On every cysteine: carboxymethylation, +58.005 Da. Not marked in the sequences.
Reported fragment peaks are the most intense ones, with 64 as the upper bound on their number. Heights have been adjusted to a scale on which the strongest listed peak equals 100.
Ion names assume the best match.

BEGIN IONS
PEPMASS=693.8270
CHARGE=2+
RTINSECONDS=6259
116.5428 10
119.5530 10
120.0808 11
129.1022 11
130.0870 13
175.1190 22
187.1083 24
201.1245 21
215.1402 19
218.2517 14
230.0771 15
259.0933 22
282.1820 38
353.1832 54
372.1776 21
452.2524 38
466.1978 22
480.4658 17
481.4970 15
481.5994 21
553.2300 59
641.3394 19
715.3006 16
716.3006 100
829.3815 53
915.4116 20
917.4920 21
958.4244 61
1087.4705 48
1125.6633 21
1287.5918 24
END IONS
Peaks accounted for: 716.30 y6; 958.42 y8; 553.23 y5; 829.38 y7; 1087.47 y9; 282.18 b3-H2O; 1287.59 y11; 187.11 b2; 259.09 EE internal; 466.20 y4; 201.12 SL internal; 372.18 LEE internal; 130.09 y1-NH3; 129.10 y1-H2O
Candidate peptides:
#1 VSLEEIYSGCTK: 99%
Molecular formula: C59H95N13O23S; Calculated monoisotopic mass: 1385.6384 Da; Explained intensity: 60%; Precursor neutral mass: 1385.639 Da

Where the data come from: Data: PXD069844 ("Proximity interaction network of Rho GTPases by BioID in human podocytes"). Sampled organism(s): Homo sapiens. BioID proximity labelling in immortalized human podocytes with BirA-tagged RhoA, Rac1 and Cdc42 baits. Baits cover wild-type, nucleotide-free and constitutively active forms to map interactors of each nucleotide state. Recorded for this sample: material: immortalized podocytes, streptavidin pulldown; treatment: BioID bait Rac1; genotype: wild type. Protease for the digest: trypsin. The instrument was Orbitrap Fusion.